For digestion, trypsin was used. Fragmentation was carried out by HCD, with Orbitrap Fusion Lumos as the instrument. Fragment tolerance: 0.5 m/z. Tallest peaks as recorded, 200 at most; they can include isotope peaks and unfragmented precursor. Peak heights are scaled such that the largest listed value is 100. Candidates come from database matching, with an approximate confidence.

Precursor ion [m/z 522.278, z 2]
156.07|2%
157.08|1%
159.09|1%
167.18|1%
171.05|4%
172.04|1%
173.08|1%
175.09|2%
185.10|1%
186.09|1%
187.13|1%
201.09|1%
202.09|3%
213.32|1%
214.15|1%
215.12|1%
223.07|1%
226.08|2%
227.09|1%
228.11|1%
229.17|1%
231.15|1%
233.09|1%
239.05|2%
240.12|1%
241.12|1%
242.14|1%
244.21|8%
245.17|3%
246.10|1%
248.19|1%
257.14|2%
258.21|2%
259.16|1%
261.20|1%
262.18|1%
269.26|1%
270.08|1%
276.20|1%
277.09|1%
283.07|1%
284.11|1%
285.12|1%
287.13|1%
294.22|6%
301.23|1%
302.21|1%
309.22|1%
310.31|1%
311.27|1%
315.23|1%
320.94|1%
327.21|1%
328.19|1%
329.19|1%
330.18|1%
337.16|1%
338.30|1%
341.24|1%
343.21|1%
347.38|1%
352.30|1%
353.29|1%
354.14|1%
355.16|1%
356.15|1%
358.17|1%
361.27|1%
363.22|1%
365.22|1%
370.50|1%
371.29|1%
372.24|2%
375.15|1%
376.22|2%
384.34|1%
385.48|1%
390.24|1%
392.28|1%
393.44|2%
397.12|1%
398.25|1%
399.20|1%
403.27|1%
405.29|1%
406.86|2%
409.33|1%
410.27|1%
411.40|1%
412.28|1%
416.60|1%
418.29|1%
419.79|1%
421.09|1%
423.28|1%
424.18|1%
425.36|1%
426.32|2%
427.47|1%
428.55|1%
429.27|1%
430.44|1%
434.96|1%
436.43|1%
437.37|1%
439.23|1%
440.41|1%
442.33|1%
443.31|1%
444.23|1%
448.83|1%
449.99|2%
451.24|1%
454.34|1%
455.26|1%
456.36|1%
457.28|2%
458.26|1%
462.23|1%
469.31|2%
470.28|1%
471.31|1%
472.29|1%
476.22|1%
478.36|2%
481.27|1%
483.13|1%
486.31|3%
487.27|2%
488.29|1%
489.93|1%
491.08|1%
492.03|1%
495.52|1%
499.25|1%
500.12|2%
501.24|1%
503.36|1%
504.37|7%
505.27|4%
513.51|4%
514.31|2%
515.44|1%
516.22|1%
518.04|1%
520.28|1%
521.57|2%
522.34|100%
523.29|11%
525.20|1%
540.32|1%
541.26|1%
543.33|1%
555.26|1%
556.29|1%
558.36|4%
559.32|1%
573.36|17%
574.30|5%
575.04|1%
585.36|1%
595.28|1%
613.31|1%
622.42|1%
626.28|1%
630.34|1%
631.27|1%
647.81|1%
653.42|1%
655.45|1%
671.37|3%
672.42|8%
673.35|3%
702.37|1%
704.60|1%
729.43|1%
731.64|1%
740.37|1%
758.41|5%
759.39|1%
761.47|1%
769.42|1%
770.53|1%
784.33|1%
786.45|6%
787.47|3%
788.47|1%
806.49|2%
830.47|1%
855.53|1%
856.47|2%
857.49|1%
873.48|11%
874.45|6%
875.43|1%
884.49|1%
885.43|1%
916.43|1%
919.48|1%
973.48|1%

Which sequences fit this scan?
GLSNVSNGAPK - near certain, 99%

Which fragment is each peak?
b_2 171.05; y_2 244.21; b_3 258.21; y_3 315.23; y_5-NH3 469.31; y_5 486.31; precursor-H2O++ 513.51; b_6-H2O 540.32; b_6 558.36; b_6 13C 559.32; y_6 573.36; y_6 13C 574.30; y_7 672.42; y_7 13C 673.35; b_8 729.43; y_8 786.45; y_8 13C 787.47; y_9-NH3 856.47; y_9-NH3 13C 857.49; y_9 873.48; y_9 13C 874.45

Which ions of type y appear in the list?
y2, y3, y5, y6, y7, y8 and y9.

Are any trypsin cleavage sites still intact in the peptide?
Zero missed sites.